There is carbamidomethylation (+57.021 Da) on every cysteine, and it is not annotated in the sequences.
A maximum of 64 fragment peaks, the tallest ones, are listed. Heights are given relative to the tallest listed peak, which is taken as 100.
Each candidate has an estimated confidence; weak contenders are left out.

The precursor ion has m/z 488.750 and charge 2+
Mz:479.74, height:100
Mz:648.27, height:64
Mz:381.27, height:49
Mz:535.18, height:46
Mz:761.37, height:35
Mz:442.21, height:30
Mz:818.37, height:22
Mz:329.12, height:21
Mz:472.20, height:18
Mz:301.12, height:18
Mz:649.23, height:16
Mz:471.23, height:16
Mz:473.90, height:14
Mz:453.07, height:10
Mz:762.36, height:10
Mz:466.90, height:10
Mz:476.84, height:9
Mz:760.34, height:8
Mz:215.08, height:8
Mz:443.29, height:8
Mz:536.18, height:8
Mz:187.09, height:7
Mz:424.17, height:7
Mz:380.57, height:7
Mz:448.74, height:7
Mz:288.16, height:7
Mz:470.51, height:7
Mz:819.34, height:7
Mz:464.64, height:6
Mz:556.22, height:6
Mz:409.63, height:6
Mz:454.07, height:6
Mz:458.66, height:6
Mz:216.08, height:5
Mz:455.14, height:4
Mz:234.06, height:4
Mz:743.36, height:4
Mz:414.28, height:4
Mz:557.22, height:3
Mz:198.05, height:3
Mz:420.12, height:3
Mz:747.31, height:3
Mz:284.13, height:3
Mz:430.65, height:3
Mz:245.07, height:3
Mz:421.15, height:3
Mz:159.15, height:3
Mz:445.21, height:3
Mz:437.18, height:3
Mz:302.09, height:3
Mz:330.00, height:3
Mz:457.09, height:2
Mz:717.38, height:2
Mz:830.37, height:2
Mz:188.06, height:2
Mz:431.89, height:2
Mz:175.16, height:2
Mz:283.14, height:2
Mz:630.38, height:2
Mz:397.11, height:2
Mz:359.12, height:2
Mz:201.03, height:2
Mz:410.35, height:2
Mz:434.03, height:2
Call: ASGLLDGESK
Probability correct: 99%
PTMs: none
Backbone bonds with an ion: 8 of 9
Neutral mass: 975.485 Da
Interpreted peaks:
Mz:479.74, height:100, label:prec-H2O^2
Mz:648.27, height:64, label:y6
Mz:381.27, height:49, label:y7^2
Mz:535.18, height:46, label:y5
Mz:761.37, height:35, label:y7
Mz:442.21, height:30, label:b5
Mz:818.37, height:22, label:y8
Mz:329.12, height:21, label:b4
Mz:472.20, height:18, label:?
Mz:301.12, height:18, label:a4
Mz:649.23, height:16, label:y6 13C
Mz:471.23, height:16, label:?
Mz:473.90, height:14, label:?
Mz:453.07, height:10, label:y9^2
Mz:762.36, height:10, label:y7 13C
Mz:466.90, height:10, label:?
Mz:476.84, height:9, label:?
Mz:760.34, height:8, label:?
Mz:215.08, height:8, label:?
Mz:443.29, height:8, label:b5 13C
Mz:536.18, height:8, label:y5 13C
Mz:187.09, height:7, label:?
Mz:424.17, height:7, label:b5-H2O
Mz:380.57, height:7, label:?
Mz:448.74, height:7, label:?
Mz:288.16, height:7, label:?
Mz:470.51, height:7, label:?
Mz:819.34, height:7, label:y8 13C
Mz:464.64, height:6, label:?
Mz:556.22, height:6, label:?
Mz:409.63, height:6, label:?
Mz:454.07, height:6, label:?
Mz:458.66, height:6, label:?
Mz:216.08, height:5, label:?
Mz:455.14, height:4, label:?
Mz:234.06, height:4, label:y2
Mz:743.36, height:4, label:?
Mz:414.28, height:4, label:?
Mz:557.22, height:3, label:?
Mz:198.05, height:3, label:b3-H2O
Mz:420.12, height:3, label:y4
Mz:747.31, height:3, label:?
Mz:284.13, height:3, label:?
Mz:430.65, height:3, label:?
Mz:245.07, height:3, label:?
Mz:421.15, height:3, label:?
Mz:159.15, height:3, label:b2
Mz:445.21, height:3, label:?
Mz:437.18, height:3, label:?
Mz:302.09, height:3, label:?
Mz:330.00, height:3, label:?
Mz:457.09, height:2, label:?
Mz:717.38, height:2, label:?
Mz:830.37, height:2, label:b9
Mz:188.06, height:2, label:?
Mz:431.89, height:2, label:?
Mz:175.16, height:2, label:?
Mz:283.14, height:2, label:?
Mz:630.38, height:2, label:?
Mz:397.11, height:2, label:?
Mz:359.12, height:2, label:?
Mz:201.03, height:2, label:?
Mz:410.35, height:2, label:?
Mz:434.03, height:2, label:?

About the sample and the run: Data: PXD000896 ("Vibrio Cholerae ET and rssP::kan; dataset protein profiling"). Sampled organism(s): Vibrio cholerae. Recorded for this sample: strain: N16961 (El Tor O1); material: culture supernatant; genotype: wild type; medium: LB broth; fraction: gel segment 10. Enzyme: trypsin. Instrument used: LTQ Orbitrap Velos. The fragment scans are low resolution (about ±0.5 m/z).